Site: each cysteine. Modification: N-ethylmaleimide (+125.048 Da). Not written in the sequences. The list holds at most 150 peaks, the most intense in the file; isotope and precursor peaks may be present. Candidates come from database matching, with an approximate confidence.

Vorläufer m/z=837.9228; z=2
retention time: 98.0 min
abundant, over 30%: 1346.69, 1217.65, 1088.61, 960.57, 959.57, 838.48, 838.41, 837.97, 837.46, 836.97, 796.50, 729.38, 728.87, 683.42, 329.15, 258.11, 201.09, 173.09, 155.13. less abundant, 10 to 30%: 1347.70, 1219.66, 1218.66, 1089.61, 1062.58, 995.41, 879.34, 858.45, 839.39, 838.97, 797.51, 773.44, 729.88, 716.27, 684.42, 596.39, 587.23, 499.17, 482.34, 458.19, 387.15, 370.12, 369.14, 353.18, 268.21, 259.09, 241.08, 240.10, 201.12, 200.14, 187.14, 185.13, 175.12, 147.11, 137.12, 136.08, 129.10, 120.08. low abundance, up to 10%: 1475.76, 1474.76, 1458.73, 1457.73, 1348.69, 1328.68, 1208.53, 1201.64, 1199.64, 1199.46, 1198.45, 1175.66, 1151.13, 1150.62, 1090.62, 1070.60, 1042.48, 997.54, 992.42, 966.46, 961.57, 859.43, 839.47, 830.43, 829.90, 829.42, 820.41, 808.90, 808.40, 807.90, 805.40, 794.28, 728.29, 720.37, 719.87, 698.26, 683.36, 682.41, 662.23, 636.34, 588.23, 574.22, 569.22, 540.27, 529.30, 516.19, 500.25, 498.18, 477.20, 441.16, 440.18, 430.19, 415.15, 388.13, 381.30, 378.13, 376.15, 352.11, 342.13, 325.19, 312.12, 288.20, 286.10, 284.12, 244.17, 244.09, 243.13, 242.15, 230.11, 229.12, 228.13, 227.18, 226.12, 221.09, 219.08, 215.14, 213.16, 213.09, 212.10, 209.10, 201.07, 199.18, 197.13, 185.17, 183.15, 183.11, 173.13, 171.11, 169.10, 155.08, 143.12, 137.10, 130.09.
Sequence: AEQEEEYISNTLLK(+8)
P(correct): 0.99
Molecular formula: C66[13C]6H115N15[15N]2O28
Theoretical neutral mass: 1673.8239 Da
Precursor mass error: +4.2 ppm
Matched intensity: 60%
Identified fragments: 155.13: y1; 268.21: y2; 381.30: y3; 482.34: y4; 596.39: y5; 683.42: y6; 796.50: y7; 959.57: y8; 1088.61: y9; 1217.65: y10; 1346.69: y11; 1474.76: y12; 201.09: b2; 329.15: b3; 458.19: b4; 587.23: b5; 716.27: b6; 879.34: b7; 992.42: b8; 137.12: y1-H2O; 1070.60: y9-H2O; 1199.64: y10-H2O; 1328.68: y11-H2O; 1457.73: y12-NH3; 728.87: y12-H2O 2+; 312.12: b3-NH3; 440.18: b4-H2O; 441.16: b4-NH3; 569.22: b5-H2O; 698.26: b6-H2O; 173.09: a2; 430.19: a4; 173.13: int(IS-CO); 183.11: int(IS-H2O); 187.14: int(TL-CO); 197.13: int(TL-H2O); 199.18: int(LL-CO); 201.12: int(IS); 215.14: int(TL); 227.18: int(LL); 230.11: int(EQ-CO); 240.10: int(EQ-H2O); 241.08: int(EE-H2O); 258.11: int(EQ); 259.09: int(EE); 369.14: int(EQE-H2O); 370.12: int(EEE-H2O); 387.15: int(EQE); 388.13: int(EEE); 516.19: int(EQEE); 136.08: Imm-Y; 588.23: b5 13C; 684.42: y6 13C; 729.38: y12-H2O 2+ 13C; 729.88: y12-H2O 2+ 13C2; 797.51: y7 13C; 960.57: y8 13C; 961.57: y8 13C2; 1089.61: y9 13C; 1090.62: y9 13C2; 1218.66: y10 13C; 1219.66: y10 13C2; 1347.70: y11 13C; 1348.69: y11 13C2; 1458.73: y12-NH3 13C; 1475.76: y12 13C

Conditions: Source organism: Drosophila melanogaster. Sample details: strain: S2R+; material: cells; silac mix: Hakai knockdown (heavy) vs lacZ control knockdown (light), forward. Proteins were cut into peptides with trypsin. Spectra from Q Exactive Plus, fragmentation method HCD.